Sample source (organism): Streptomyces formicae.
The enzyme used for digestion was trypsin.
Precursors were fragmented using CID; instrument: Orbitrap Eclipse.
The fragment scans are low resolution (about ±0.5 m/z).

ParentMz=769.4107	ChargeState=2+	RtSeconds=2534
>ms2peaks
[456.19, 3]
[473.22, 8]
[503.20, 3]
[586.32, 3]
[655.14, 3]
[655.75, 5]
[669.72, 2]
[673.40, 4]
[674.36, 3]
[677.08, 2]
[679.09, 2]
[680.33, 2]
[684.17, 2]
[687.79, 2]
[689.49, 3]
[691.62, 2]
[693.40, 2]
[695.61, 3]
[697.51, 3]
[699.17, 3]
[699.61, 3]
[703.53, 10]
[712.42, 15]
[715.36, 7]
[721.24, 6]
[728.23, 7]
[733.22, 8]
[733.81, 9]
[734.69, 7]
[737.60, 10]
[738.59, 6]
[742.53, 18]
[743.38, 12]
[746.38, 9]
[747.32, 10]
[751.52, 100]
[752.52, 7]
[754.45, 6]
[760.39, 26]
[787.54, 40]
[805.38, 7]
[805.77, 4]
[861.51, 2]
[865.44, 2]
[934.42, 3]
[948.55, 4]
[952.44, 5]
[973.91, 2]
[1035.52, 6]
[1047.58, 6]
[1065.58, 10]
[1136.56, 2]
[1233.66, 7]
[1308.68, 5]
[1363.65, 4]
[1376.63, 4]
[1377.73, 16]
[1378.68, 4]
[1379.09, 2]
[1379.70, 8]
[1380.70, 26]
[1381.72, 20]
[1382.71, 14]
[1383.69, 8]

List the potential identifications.
(+304.21)-PTSSTSSLPNSR (very high, 99%)

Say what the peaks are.
* 742.53 = y7-H2O
* 1065.58 = b8
* 473.22 = y4
* 1035.52 = y10
* 1047.58 = b8-H2O
* 952.44 = b7
* 673.40 = y6
* 948.55 = y9
* 1363.65 = b11
* 456.19 = y4-NH3
* 934.42 = b7-H2O
* 503.20 = b2
* 586.32 = y5
* 861.51 = y8
* 1136.56 = y11
* 865.44 = b6

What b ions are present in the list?
b2, b6, b7, b8 and b11.